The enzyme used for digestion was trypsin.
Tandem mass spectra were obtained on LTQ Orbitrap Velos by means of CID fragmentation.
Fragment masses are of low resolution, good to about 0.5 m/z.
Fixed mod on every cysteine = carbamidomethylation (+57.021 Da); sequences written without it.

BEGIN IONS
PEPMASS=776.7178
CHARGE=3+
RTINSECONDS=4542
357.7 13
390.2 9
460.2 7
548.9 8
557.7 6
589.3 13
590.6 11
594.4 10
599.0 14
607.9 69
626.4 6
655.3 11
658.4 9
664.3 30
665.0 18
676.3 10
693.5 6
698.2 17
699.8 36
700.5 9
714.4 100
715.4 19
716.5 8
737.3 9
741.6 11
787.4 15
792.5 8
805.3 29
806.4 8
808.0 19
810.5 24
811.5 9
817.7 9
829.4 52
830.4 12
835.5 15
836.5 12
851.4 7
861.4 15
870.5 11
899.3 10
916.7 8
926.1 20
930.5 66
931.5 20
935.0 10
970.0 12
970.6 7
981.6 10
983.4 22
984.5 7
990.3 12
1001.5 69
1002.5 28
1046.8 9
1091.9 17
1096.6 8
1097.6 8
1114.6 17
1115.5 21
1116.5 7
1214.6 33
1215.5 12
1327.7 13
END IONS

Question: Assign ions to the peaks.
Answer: 390.2 (y3), 714.4 (y6), 357.7 (y6++), 829.4 (y7), 930.5 (y8), 1114.6 (y10), 557.7 (y10++), 870.5 (y16++), 935.0 (y17++), 460.2 (b4), 589.3 (b5), 676.3 (b6), 805.3 (b7), 1115.5 (b10), 1214.6 (b11), 699.8 (b13++), 808.0 (b15++), 970.0 (b18++), 1096.6 (y10-H2O), 548.9 (y10-H2O++), 926.1 (y17-H2O++), 658.4 (b6-H2O), 741.6 (b14-H2O++), 655.3 (b12-H2O++ or y12-H2O++), 664.3 (y12++ or b12++), 983.4 (b9-H2O or y9-H2O), 1001.5 (y9 or b9), 1327.7 (y12 or b12), 715.4 (y6 13C), 806.4 (b7 13C), 830.4 (y7 13C), 931.5 (y8 13C), 1116.5 (b10 13C), 1215.5 (b11 13C)

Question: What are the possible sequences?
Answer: SMLQESEPVNVIATDPNLNEK
Confidence in the match: almost certain
Close rivals: none

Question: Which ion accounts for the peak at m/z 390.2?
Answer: m/z 390.2 corresponds to y3, i.e. the last 3 residues (NEK), charge 1+.

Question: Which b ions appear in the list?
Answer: b4, b5, b6, b7, b10, b11, b13, b15 and b18.

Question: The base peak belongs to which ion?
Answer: mz=714.4; ion=y6; description=the last 6 residues (PNLNEK), charge 1+